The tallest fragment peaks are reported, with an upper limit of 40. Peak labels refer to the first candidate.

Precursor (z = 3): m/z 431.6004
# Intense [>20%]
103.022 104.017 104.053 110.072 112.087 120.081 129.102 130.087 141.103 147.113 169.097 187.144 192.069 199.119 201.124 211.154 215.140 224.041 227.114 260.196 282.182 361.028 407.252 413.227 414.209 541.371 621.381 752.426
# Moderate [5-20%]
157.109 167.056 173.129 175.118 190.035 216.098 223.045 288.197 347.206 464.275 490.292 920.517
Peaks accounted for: 147.11 is y1; 260.20 is y2; 187.14 is y3++; 541.37 is y5; 407.25 is b3; 621.38 is b5; 752.43 is b6; 920.52 is b8; 129.10 is y1-H2O; 130.09 is y1-NH3; 490.29 is b4-H2O; 282.18 is internal PAI; 104.05 is imm M; 110.07 is imm H; 112.09 is imm R-NH3
Proposed peptide: RIHTLMPAIIK
Certainty: confident, 99%
Runners-up: nothing close
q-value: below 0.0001
Protein match: GTPase Der (der, P50743)
Location: 335-345
Organism: Bacillus subtilis
Precursor neutral mass: 1291.779 Da
Order not fixed by the main ion series: R1-H3, T4-L5, P7-A8

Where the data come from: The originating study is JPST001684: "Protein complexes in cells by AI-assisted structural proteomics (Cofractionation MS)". Sampled organism(s): Bacillus subtilis subsp. subtilis str. 168. Sample conditions: strain: 168. The sample was digested using trypsin. What were the spectra measured on? Q Exactive.